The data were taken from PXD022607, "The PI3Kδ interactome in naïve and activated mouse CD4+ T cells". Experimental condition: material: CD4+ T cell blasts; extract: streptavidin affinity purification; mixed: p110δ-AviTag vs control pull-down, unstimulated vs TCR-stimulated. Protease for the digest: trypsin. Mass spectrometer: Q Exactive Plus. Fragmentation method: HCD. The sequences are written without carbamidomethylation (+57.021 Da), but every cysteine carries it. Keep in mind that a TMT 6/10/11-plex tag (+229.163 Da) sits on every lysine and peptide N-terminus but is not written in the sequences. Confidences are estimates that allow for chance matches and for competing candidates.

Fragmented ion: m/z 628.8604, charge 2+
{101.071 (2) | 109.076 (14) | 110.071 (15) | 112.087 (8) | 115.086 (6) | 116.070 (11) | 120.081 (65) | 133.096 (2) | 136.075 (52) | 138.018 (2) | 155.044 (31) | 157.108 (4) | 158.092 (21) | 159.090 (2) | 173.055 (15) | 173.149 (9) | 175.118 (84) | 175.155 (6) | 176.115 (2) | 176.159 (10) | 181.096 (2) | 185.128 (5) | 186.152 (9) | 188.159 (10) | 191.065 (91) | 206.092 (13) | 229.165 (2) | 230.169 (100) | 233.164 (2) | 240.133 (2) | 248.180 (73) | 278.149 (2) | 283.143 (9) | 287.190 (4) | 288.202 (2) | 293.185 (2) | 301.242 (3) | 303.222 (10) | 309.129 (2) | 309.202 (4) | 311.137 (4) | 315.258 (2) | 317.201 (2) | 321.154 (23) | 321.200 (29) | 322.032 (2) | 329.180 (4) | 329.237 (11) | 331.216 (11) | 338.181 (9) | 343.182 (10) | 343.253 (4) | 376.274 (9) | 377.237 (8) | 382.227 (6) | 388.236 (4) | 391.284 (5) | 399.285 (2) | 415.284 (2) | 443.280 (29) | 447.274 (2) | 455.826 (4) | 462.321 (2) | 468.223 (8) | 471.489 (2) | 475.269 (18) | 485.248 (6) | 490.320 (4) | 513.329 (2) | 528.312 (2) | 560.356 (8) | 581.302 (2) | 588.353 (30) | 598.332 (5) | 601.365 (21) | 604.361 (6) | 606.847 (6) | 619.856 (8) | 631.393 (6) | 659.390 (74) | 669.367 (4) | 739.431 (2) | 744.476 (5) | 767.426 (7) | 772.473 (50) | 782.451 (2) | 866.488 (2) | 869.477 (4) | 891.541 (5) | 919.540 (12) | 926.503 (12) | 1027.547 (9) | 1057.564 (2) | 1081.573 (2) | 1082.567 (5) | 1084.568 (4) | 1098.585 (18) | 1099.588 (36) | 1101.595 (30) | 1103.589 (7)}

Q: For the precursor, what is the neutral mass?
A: 1255.706 Da [(m/z − 1.00728) × 2].

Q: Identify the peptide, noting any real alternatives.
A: TGSLALFYR (99%)

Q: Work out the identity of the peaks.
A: imm. R-NH3 at 112.09, imm. F at 120.08, imm. Y at 136.08, y1-H2O at 157.11, y1-NH3 at 158.09, y1 at 175.12, tag ion at 230.17, a1 at 303.22, y2-NH3 at 321.15, internal GSLA at 329.18, b1 at 331.22, y2 at 338.18, b2 at 388.24, a3 at 447.27, y3-NH3 at 468.22, b3 at 475.27, y3 at 485.25, a4 at 560.36, y4-NH3 at 581.30, b4 at 588.35, y4 at 598.33, parent-H2O++ at 619.86, a5 at 631.39, b5 at 659.39, y5 at 669.37, a6 at 744.48, b6 at 772.47, y6 at 782.45, y7 at 869.48, a7 at 891.54, b7 at 919.54, y8 at 926.50

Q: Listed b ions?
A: b1, b2, b3, b4, b5, b6 and b7.

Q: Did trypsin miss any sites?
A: Zero missed sites.

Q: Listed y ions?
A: y1, y2, y3, y4, y5, y6, y7 and y8.